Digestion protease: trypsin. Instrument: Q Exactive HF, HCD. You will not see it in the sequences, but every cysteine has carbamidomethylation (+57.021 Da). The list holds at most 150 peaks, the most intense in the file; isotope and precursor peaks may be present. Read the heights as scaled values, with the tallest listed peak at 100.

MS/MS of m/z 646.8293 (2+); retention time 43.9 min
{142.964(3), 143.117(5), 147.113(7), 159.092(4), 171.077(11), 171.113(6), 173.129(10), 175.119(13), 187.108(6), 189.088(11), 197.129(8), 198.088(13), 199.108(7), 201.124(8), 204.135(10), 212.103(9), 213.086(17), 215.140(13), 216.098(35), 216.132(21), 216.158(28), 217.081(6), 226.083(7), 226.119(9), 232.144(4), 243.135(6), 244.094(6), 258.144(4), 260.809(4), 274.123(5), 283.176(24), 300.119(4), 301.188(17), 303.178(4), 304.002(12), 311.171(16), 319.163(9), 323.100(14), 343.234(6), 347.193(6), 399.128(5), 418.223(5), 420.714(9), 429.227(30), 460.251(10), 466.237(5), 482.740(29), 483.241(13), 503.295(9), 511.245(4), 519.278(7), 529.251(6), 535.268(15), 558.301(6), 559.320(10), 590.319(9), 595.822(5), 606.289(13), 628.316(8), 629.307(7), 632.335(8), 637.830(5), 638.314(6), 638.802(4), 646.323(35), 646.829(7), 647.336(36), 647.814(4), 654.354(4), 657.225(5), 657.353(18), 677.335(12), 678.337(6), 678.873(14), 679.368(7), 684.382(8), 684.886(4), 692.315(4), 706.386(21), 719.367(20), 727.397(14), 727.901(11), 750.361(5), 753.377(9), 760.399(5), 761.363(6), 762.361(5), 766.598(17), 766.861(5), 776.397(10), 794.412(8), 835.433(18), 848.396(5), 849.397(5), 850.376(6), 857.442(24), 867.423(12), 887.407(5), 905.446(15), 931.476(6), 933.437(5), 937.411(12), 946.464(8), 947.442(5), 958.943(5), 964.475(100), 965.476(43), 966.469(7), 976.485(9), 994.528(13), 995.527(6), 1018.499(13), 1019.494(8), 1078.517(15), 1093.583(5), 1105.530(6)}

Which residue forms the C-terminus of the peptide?
Lysine, K.

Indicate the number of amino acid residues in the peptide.
It has 13 residues.

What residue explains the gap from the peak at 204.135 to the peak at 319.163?
Here the gap is 115.028, a match for asparagine (N) with deamidation with its residue mass of 115.027.

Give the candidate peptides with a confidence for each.
AGSLPNYATVN(+0.98)GK
Assignment confidence: 0.98
Lower-ranked matches: none in contention

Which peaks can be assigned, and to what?
964.475 = y9, 965.476 = y9 isotope, 646.323 = internal PNYATV, 216.098 = b3, 482.740 = y9^2, 311.171 = b4-H2O, 198.088 = b3-H2O, 483.241 = y9^2 isotope, 867.423 = y8, 204.135 = y2, 753.377 = y7, 590.319 = y6, 319.163 = y3, 946.464 = y9-H2O, 147.113 = y1, 519.278 = y5, 646.829 = parent^2, 638.314 = parent-NH3^2, 187.108 = y2-NH3, 947.442 = y9-NH3, 637.830 = parent-H2O^2, 258.144 = internal GSL